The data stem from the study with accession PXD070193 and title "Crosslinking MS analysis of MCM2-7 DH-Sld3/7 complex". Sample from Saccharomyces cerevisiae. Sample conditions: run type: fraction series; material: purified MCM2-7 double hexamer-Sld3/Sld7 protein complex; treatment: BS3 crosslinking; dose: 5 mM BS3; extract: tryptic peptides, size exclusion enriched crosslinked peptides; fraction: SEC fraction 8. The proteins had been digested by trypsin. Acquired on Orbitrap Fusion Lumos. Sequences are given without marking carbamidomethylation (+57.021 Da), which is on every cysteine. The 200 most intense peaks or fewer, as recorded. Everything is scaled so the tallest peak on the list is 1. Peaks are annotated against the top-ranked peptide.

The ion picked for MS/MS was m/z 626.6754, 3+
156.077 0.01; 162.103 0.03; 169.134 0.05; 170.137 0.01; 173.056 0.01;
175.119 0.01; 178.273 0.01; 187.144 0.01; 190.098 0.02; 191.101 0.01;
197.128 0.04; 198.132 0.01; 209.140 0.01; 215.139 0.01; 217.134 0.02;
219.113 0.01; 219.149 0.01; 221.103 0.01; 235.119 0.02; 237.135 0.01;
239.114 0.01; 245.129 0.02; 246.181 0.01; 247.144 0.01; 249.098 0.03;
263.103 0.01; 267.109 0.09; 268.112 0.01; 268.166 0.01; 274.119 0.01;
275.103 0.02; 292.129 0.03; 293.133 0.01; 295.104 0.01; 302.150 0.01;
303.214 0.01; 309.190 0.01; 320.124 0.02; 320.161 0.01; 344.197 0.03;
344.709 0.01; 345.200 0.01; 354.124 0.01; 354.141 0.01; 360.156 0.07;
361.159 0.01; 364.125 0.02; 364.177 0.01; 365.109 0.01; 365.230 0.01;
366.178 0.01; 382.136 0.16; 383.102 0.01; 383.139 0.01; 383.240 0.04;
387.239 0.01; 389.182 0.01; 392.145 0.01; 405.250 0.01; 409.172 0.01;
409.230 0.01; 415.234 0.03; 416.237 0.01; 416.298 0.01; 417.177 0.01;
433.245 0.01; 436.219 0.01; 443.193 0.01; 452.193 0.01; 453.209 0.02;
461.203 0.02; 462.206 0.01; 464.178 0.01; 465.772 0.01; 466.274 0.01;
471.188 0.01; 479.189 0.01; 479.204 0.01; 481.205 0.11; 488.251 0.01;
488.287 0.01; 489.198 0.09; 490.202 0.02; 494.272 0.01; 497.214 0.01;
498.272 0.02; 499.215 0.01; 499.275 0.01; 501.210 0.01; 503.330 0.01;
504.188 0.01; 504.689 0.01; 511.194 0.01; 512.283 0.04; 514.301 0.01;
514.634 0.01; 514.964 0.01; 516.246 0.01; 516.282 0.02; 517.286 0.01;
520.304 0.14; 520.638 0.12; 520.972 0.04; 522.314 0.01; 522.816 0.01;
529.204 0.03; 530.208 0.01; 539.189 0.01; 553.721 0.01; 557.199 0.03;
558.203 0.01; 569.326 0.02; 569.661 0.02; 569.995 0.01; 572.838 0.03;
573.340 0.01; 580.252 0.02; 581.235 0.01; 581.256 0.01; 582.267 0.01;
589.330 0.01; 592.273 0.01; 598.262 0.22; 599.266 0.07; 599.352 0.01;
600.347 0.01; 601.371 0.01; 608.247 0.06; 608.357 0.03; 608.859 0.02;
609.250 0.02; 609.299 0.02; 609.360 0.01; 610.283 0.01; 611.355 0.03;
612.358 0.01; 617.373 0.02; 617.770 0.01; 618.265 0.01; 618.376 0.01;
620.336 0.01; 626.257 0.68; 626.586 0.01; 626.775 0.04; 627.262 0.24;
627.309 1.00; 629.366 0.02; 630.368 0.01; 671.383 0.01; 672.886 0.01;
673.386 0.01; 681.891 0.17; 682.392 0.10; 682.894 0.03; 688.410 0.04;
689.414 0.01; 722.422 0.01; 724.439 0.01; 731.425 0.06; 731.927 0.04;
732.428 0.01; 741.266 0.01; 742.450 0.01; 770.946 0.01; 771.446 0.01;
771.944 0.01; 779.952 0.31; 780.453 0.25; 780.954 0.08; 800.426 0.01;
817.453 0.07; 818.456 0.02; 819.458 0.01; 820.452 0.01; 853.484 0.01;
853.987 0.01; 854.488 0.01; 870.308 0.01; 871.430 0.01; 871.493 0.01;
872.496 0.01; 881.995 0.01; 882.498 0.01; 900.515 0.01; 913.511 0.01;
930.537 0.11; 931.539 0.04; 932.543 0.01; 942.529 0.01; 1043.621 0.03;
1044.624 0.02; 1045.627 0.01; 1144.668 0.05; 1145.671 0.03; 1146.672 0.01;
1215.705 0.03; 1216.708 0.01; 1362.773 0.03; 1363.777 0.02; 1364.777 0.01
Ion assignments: y1 +R (175.119); y2 +K (303.214); y3 +I (416.298); y4 +S (503.330); y5 +N (617.373); y5²⁺ (309.190); y6 +A (688.410); y6²⁺ (344.709); y7 +E (817.453); y7²⁺ (409.230); y8 +I (930.537); y8²⁺ (465.772); y9 +I (1043.621); y9²⁺ (522.314); y10 +T (1144.668); y10²⁺ (572.838); y11 +A (1215.705); y11²⁺ (608.357); y12 +F (1362.773); y12²⁺ (681.891); y13²⁺ +V (731.425); y14²⁺ +P (779.952); y14³⁺ (520.304); y15²⁺ +F (853.484); y15³⁺ (569.326); y16²⁺ +G (881.995); b2 +N(+0.98)G (173.056); b3 +F (320.124); b4 +P (417.177); b5 +V (516.246); y5-NH3 (600.347); y6-NH3 (671.383); y7-NH3 (800.426); y8-NH3 (913.511); y12-H2O²⁺ (672.886); y13-H2O²⁺ (722.422); y14-H2O²⁺ (770.946); b5-NH3 (499.215); a3 (292.129); a4 (389.182); a5 (488.251); int GFP (302.150); int FAT (320.161); int FPV (344.197); int PVFA (415.234); int FATI (433.245); int PVFAT (516.282); int PVFATI (629.366); a3 iso1 (293.133); int FPV iso1 (345.200); int PVFA iso1 (416.237); y8²⁺ iso1 (466.274); int PVFAT iso1 (517.286); y14³⁺ iso1 (520.638); y14³⁺ iso2 (520.972); y9²⁺ iso1 (522.816); y15³⁺ iso1 (569.661); y15³⁺ iso2 (569.995); y10²⁺ iso1 (573.340); y11²⁺ iso1 (608.859); y11²⁺ iso2 (609.360); y5 iso1 (618.376); int PVFATI iso1 (630.368); y12-H2O²⁺ iso1 (673.386); y12²⁺ iso1 (682.392); y12²⁺ iso2 (682.894); y6 iso1 (689.414); y13²⁺ iso1 (731.927); y13²⁺ iso2 (732.428); y14-H2O²⁺ iso1 (771.446); y14-H2O²⁺ iso2 (771.944); y14²⁺ iso1 (780.453); y14²⁺ iso2 (780.954); y7 iso1 (818.456); y7 iso2 (819.458); y15²⁺ iso1 (853.987); y15²⁺ iso2 (854.488); y16²⁺ iso1 (882.498); y8 iso1 (931.539); y8 iso2 (932.543); y9 iso1 (1044.624); y9 iso2 (1045.627); y10 iso1 (1145.671); y10 iso2 (1146.672); y11 iso1 (1216.708); y12 iso1 (1363.777); y12 iso2 (1364.777)
Best candidate: N(+0.98)GFPVFATIIEANSIKR
Confidence: 98%
Alternative assignments: -
PTMs: deamidation on N1
Calculated monoisotopic mass: 1877.0047 Da
Precursor mass error: -0.2 ppm
Bond coverage: 16 of 16
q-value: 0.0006
Protein: DNA replication licensing factor MCM2 (MCM2, P29469)
Protein positions: 442-458
Organism: Saccharomyces cerevisiae
Observed mass: 1877.004 Da